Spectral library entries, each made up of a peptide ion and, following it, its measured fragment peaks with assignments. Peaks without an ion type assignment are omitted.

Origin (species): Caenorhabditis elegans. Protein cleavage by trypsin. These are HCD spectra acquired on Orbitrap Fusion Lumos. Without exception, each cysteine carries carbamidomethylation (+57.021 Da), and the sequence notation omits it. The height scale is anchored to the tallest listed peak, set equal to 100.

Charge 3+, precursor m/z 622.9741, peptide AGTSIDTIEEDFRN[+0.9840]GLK
mz[129.102]=33 (y1-H2O)
mz[147.114]=24 (y1)
mz[317.220]=31 (y3)
mz[554.769]=16 (y9++)
mz[611.312]=24 (y10++)
mz[661.835]=28 (y11++)
mz[719.352]=100 (y12++)
mz[775.891]=28 (y13++)
mz[776.394]=29 (y13++ isotope)
mz[819.410]=37 (y14++)
mz[1108.541]=44 (y9)
mz[1221.612]=18 (y10)
Estimated confidence: 95%

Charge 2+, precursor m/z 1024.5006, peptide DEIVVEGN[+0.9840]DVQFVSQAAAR
mz[171.150]=4 (internal-VV-CO)
mz[175.119]=10 (y1)
mz[185.166]=4 (internal-IV-CO)
mz[199.145]=8 (internal-VV)
mz[201.124]=3 (internal-VE-CO)
mz[213.161]=6 (internal-IV)
mz[217.083]=13 (a2)
mz[229.120]=4 (internal-VE)
mz[245.078]=99 (b2)
mz[246.157]=7 (y2)
mz[317.195]=9 (y3)
mz[328.189]=3 (internal-VVE)
mz[330.168]=11 (a3)
mz[340.153]=5 (b3-H2O)
mz[358.163]=100 (b3)
mz[388.233]=10 (y4)
mz[429.236]=5 (a4)
mz[439.222]=2 (b4-H2O)
mz[457.232]=49 (b4)
mz[516.292]=5 (y5)
mz[556.301]=9 (b5)
mz[603.324]=37 (y6)
mz[702.392]=15 (y7)
mz[849.461]=27 (y8)
mz[960.500]=5 (y9-NH3)
mz[977.520]=27 (y9)
mz[1076.589]=40 (y10)
mz[1174.586]=3 (y11-NH3)
mz[1191.616]=27 (y11)
mz[1289.623]=4 (y12-NH3)
mz[1306.644]=24 (y12)
mz[1307.645]=24 (y12 isotope)
mz[1345.645]=4 (y13-H2O)
mz[1346.653]=6 (y13-H2O isotope)
mz[1363.664]=70 (y13)
mz[1364.666]=79 (y13 isotope)
mz[1474.696]=10 (y14-H2O)
mz[1475.700]=10 (y14-H2O isotope)
mz[1492.705]=51 (y14)
mz[1493.708]=69 (y14 isotope)
mz[1573.768]=2 (y15-H2O)
mz[1574.767]=3 (y15-H2O isotope)
mz[1591.776]=37 (y15)
mz[1592.776]=52 (y15 isotope)
mz[1690.833]=4 (y16)
Estimated confidence: 99%